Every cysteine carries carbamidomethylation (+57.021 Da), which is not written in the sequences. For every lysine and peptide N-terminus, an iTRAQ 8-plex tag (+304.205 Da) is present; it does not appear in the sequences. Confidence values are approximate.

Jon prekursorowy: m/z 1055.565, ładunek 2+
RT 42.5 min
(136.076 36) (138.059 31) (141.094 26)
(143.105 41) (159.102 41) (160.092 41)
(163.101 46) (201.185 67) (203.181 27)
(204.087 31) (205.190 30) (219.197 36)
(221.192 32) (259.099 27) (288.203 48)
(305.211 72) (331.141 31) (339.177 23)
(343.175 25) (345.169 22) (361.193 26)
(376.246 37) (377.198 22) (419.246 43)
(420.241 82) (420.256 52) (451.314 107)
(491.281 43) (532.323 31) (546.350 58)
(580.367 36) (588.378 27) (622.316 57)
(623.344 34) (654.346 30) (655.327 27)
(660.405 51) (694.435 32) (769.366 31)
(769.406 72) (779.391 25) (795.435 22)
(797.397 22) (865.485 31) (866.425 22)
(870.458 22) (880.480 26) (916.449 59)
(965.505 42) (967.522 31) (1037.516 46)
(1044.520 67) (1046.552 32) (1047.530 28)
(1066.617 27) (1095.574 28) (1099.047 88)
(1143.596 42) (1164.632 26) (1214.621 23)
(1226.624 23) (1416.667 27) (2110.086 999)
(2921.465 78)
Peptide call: DAMFFQVASDGWK (confidence 99%)
PTMs: only the fixed ones
Molecular formula: C83[13C]14H144N22[15N]2O26S
Intensity explained: 47%
Bond coverage: 9 of 12
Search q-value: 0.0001
Residues the ladder does not order: S9-D10, G11-W12
Identified fragments: 305.211 -> cleaved tag; 420.241 -> b1; 451.314 -> y1; 491.281 -> b2; 622.316 -> b3; 916.449 -> b5; 967.522 -> y6; 1044.520 -> b6; 1046.552 -> precursor-H2O(2+); 1143.596 -> b7; 1214.621 -> b8; 1416.667 -> b10; 2110.086 -> precursor

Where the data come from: The sample is from Arachis hypogaea. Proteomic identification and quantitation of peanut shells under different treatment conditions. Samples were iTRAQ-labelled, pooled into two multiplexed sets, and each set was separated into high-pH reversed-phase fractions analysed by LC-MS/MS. Sample details: run type: fraction series; material: shell; extract: high-pH reversed-phase peptide fraction; itraq channels: mixed treatment conditions. Enzyme: trypsin. Source instrument: TripleTOF 5600.